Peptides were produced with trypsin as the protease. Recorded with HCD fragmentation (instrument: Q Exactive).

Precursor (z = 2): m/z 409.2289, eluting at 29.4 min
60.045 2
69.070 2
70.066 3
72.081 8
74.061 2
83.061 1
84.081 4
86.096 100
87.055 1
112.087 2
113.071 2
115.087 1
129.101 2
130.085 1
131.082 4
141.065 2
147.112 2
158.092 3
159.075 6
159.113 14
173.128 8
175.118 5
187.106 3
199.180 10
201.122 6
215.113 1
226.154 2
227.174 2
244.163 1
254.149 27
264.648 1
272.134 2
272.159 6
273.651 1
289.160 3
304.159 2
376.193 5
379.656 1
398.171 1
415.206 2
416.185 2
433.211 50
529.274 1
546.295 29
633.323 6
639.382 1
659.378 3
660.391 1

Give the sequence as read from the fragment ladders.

The precursor at m/z 409.2289, charge 2+, has a neutral mass of 816.443 Da.

y series from the C-terminal end, starting value H2O + H+ (19.018):
y1 175.118: +156.100 = R
y(n) 289.160: +114.042 = maybe N, or G + G
y(n) 376.193: +87.033 = S
y(n) 433.211: +57.018 = G
y(n) 546.295: +113.084 = L/I
y(n) 659.378: +113.083 = L/I
Mass difference, last y ion to MH+: 158.07 = a gap that may be A + S, or G + T (this step gives no order)

The b series goes from the N-terminus, and its starting value is a proton (1.007):
b2 159.075: +158.068 = a gap that may be A + S, or G + T (this step gives no order)
b3 272.159: +113.084 = L/I

Sequence with mass gaps: {158.068}LLGS{114.042}R. Leu and Ile weigh the same, so both are written L.

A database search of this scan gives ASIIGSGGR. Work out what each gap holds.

The gap of 158.068 is AS, calculated 158.069.
The gap of 114.042 is GG, calculated 114.043.
Its calculated mass is 816.445 Da, and the precursor gives 816.443.

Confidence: secure, 99%
Matched peaks:
60.045 Imm-S
86.096 Imm-L/I
112.087 Imm-R-17
131.082 a2
141.065 b2-18
158.092 y1-17
159.075 b2
173.128 int SI-28
175.118 y1
199.180 int II-28
201.122 int SI
215.113 y2-17
227.174 int II
244.163 a3
254.149 b3-18
264.648 y6-18(2+)
272.134 y3-17
272.159 b3
273.651 y6(2+)
289.160 y3
376.193 y4
415.206 y5-18
416.185 y5-17
433.211 y5
529.274 y6-17
546.295 y6
659.378 y7